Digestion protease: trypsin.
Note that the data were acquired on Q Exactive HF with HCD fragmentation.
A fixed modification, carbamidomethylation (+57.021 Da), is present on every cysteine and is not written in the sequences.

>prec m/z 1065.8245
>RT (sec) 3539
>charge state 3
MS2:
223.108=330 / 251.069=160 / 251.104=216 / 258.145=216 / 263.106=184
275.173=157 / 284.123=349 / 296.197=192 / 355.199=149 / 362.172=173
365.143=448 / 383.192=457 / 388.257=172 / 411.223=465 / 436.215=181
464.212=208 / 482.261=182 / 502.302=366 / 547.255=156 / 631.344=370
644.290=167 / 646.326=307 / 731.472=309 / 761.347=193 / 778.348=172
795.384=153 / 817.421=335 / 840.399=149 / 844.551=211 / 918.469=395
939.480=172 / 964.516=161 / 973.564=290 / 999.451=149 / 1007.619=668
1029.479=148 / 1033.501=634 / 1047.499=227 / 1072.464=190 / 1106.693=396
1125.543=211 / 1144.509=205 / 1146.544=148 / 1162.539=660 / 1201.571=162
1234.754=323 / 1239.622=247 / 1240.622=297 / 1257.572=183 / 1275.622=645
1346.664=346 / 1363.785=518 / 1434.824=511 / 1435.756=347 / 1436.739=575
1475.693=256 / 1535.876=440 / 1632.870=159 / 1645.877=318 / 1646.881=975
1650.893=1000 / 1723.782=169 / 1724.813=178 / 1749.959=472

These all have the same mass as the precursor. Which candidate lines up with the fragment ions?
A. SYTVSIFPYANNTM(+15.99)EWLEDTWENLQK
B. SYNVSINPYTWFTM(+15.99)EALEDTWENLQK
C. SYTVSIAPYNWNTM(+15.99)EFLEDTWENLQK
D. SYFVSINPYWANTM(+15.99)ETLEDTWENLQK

B, peptide SYNVSINPYTWFTM(+15.99)EALEDTWENLQK. b and y ions that find a matching peak: 10 for A, 15 for B, 10 for C and 12 for D.

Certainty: 99%
Identified fragments: y2 at 275.173 | y3 at 388.257 | y4 at 502.302 | y5 at 631.344 | y6 at 817.421 | y7 at 918.469 | y8 at 1033.501 | y9 at 1162.539 | y10 at 1275.622 | y11 at 1346.664 | y12 at 1475.693 | y14 at 1723.782 | b2 at 251.104 | b3 at 365.143 | b4 at 464.212 | y2-NH3 at 258.145 | y9-H2O at 1144.509 | y20-H2O^2+ at 1257.572 | b6-H2O at 646.326 | b7-NH3 at 761.347 | a2 at 223.108 | int(PYT) at 362.172